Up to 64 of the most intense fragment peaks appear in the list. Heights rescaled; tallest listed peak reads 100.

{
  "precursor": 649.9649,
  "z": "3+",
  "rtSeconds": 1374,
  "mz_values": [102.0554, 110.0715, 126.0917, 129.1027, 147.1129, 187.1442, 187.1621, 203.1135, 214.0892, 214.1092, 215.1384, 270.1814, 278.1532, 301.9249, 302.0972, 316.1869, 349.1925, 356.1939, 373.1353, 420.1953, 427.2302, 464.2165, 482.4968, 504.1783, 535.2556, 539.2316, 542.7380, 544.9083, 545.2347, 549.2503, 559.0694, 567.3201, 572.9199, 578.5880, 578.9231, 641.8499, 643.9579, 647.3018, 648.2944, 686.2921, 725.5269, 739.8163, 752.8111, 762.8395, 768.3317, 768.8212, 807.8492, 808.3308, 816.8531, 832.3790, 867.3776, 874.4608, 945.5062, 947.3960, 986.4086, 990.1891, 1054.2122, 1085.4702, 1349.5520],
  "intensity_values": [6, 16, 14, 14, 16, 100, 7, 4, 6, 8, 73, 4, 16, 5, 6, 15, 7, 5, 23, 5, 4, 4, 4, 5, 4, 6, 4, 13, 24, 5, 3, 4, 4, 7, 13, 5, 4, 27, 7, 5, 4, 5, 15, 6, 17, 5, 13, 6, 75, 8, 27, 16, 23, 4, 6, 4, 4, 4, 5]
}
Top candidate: TLTPGGHAEHDGQPYCHK [99%]
Modified residues: none | Formula: C83H122N26O27S | Calculated mass: 1946.8693 Da | Mass error: +1.8 ppm | Explained intensity: 60% | Protein match: Cysteine-rich protein 2 (Crip2, Q9DCT8) | Protein positions: 159-176 | Protein's organism: Mus musculus | Order not shown by the fragments: T1-L2, G6-E9, H10-D11, G12-Q13, P14-H17
Labelled peaks: [(187.1442, "a2"), (816.8531, "y15++"), (215.1384, "b2"), (867.3776, "y16++"), (647.3018, "y5"), (768.3317, "y14++"), (147.1129, "y1"), (110.0715, "Imm-H"), (316.1869, "b3"), (129.1027, "y1-H2O"), (578.9231, "y16+++ isotope"), (544.9083, "y15+++"), (807.8492, "y15-H2O++"), (832.3790, "y7"), (578.5880, "y16+++"), (102.0554, "Imm-E"), (739.8163, "y13++"), (643.9579, "precursor-H2O+++"), (542.7380, "y9++")]

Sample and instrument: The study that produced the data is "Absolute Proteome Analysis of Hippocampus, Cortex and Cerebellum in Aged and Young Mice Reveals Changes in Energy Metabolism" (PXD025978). Taxon: Mus musculus. Conditions of this sample: strain: C57BL/10J; extract: SDS lysate, MED FASP LysC and trypsin digest. Cleavage enzyme: trypsin. Measured on Q Exactive HF (HCD).